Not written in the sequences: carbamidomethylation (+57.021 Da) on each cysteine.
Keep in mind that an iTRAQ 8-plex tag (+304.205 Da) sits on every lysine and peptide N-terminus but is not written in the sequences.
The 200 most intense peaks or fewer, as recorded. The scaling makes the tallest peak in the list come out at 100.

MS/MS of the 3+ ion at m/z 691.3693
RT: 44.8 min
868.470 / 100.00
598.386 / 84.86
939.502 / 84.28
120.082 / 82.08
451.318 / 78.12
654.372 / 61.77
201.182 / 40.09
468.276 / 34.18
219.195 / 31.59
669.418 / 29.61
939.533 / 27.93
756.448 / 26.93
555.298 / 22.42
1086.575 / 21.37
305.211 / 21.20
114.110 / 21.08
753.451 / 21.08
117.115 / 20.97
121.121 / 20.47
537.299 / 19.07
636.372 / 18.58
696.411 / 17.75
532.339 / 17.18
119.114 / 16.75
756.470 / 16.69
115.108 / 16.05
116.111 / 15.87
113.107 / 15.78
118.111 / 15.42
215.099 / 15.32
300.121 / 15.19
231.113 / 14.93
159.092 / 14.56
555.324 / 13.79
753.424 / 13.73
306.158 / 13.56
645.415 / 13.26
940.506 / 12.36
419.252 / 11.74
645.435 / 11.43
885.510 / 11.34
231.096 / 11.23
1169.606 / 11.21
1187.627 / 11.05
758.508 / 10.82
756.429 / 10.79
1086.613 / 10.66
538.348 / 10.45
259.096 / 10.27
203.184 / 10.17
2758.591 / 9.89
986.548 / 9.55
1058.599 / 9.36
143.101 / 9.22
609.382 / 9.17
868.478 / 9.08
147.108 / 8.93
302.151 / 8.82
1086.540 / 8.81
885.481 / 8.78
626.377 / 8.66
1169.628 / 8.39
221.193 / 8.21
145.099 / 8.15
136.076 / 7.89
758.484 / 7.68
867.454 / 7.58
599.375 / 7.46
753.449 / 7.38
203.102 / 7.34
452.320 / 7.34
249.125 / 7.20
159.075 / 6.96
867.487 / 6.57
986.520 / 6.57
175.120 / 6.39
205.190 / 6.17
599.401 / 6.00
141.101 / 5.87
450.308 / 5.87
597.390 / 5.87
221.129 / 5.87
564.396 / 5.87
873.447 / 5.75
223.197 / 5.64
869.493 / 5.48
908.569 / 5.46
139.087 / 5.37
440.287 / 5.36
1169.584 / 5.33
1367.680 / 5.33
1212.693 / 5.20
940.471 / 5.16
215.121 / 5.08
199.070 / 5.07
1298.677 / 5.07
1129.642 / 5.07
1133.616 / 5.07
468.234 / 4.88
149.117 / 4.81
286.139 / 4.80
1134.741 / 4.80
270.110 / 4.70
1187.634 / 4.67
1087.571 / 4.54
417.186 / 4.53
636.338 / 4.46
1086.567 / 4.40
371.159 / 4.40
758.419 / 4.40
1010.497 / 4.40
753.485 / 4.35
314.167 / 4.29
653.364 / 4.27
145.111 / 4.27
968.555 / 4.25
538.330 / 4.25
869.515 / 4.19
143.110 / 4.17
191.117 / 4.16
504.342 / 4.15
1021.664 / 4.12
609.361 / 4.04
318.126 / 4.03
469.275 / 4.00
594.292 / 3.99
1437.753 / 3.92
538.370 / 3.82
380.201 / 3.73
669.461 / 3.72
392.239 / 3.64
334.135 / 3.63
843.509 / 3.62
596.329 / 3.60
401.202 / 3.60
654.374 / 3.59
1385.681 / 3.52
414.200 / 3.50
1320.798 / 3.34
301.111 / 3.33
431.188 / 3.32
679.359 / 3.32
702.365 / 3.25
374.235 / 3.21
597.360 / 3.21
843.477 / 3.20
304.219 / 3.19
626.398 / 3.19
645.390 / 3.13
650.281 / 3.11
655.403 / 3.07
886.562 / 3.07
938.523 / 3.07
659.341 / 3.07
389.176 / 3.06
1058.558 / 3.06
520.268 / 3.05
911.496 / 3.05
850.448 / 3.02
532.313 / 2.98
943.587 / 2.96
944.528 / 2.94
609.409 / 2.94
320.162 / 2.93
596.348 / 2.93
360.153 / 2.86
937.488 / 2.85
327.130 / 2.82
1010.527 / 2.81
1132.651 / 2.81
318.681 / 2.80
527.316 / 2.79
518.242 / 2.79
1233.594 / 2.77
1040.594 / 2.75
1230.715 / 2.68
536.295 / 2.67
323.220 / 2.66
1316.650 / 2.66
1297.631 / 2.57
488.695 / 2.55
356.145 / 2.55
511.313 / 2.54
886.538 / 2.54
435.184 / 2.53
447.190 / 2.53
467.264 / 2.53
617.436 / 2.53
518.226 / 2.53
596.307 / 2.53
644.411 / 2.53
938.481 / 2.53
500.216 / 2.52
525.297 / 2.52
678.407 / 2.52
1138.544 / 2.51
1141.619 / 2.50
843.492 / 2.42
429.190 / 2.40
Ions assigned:
451.318 → y_1
598.386 → y_2
669.418 → y_3
756.448 → y_4
885.510 → y_5
986.548 → y_6
1133.616 → y_7
468.276 → b_1
555.298 → b_2
654.372 → b_3
753.449 → b_4
868.470 → b_5
939.502 → b_6
1086.575 → b_7
1187.627 → b_8
1316.650 → b_9
867.487 → y_5-H2O
537.299 → b_2-H2O
636.372 → b_3-H2O
850.448 → b_5-H2O
1169.606 → b_8-H2O
1298.677 → b_9-H2O
1385.681 → b_10-H2O
440.287 → a_1
527.316 → a_2
626.377 → a_3
159.075 → int(SA)
203.102 → int(TE-CO)
221.129 → int(FT-CO)
231.096 → int(TE)
231.113 → int(FT-H2O)
249.125 → int(FT)
286.139 → int(VDA)
302.151 → int(AFT-H2O)
320.162 → int(AFT)
401.202 → int(SVVD)
435.184 → int(DAFT)
136.076 → immonium Y
305.211 → tag ion
113.107 → tag reporter
114.110 → tag reporter
115.108 → tag reporter
116.111 → tag reporter
117.115 → tag reporter
118.111 → tag reporter
119.114 → tag reporter
121.121 → tag reporter
452.320 → y_1 M+1
469.275 → b_1 M+1
940.506 → b_6 M+1
1087.571 → b_7 M+1
Possible identities:
- YSVVDAFTESAFK (near certain, 99%)
Chemical formula: C82[13C]14H146N20[15N]2O28
Intensity explained: 49%
Bonds covered: 12 of 12
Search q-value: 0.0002
Residues whose order the peaks leave open: none
Further peaks fit a co-eluting peptide: NLILQGDATFSASK/3 at m/z 691.72, with b_2 532.339, y_2 538.348, b_4 758.508, y_5 843.492, b_5 886.562, b_6 943.587, y_6 944.528

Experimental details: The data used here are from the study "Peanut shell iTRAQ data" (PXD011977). Sample from Arachis hypogaea. Sample details: run type: fraction series; material: shell; extract: high-pH reversed-phase peptide fraction; itraq channels: mixed treatment conditions. Peptides were generated by digestion with trypsin. Mass spectrometer: TripleTOF 5600.